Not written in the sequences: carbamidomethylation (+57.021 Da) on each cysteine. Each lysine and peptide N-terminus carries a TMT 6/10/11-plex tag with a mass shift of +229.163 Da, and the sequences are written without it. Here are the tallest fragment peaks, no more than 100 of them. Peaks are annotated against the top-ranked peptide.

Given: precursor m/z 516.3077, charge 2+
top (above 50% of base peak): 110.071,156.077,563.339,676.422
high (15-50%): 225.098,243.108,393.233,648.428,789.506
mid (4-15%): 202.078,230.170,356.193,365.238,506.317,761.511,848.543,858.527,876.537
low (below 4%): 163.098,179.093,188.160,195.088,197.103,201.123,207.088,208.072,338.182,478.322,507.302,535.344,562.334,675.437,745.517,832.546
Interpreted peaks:
156.077,y1
243.108,y2
356.193,y3
393.233,b1
506.317,b2
563.339,b3
676.422,b4
789.506,b5
876.537,b6
225.098,y2-18
338.182,y3-18
858.527,b6-18
365.238,a1
478.322,a2
535.344,a3
648.428,a4
761.511,a5
848.543,a6
507.302,parent-18^2
201.123,int LS
110.071,imm. H
230.170,intact tag
Possible peptides:
  YLGILSH - 99%
Modifications: only the fixed ones
Molecular formula: C46[13C]4H79N10[15N]O12
Calculated mass: 1030.6014 Da
Error: -0.6 ppm
Explained intensity: 95%
Backbone bonds with an ion: 6 of 6
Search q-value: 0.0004
Measured neutral mass: 1030.601 Da
Termini: one end was not made by the enzyme

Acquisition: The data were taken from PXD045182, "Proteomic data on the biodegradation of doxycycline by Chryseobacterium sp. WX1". Sample organism: Chryseobacterium sp. P567. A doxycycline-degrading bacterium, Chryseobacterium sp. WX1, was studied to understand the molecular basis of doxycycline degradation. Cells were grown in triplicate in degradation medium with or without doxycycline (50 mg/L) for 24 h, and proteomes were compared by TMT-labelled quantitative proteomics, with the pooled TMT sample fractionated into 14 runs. Sample conditions: strain: WX1; material: cells; time: 24 h; medium: doxycycline degradation medium. Digestion of the proteins employed trypsin. Run on Orbitrap Exploris 480, fragmented with HCD.